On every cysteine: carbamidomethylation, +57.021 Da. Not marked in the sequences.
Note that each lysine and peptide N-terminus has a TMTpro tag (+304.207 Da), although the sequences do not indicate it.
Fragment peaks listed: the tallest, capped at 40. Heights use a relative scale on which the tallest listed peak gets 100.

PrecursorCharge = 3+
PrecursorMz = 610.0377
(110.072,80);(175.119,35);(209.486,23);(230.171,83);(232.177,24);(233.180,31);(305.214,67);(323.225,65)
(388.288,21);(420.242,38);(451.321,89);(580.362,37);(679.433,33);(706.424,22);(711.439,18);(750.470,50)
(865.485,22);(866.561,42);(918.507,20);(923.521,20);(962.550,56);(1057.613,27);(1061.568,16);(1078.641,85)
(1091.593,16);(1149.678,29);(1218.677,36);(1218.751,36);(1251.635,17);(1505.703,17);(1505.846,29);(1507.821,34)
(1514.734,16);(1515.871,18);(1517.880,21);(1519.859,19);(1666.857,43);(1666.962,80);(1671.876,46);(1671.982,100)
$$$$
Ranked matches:
1. KEPDAVEK 99%
Monoisotopic mass: 1827.0923 Da
Mass error: -0.6 ppm
Explained intensity: 32%
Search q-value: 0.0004
From protein: Supervillin (SVIL, O95425)
Protein positions: 141-148
Neutral mass: 1827.091 Da
Order taken from the database: P3-D4
Assigned peaks: {"tag ion": 305.214, "y1": 451.321, "y2": 580.362, "y3": 679.433, "y4": 750.470, "b2": 866.561, "y6": 962.550, "b4": 1078.641, "y7": 1091.593, "b5": 1149.678}

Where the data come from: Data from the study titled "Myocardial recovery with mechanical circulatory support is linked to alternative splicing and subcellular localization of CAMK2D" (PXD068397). The analysed material came from Homo sapiens. The protease used was trypsin. Source instrument: Q Exactive HF-X. The software merged each recognised isotope cluster into one peak at charge 1.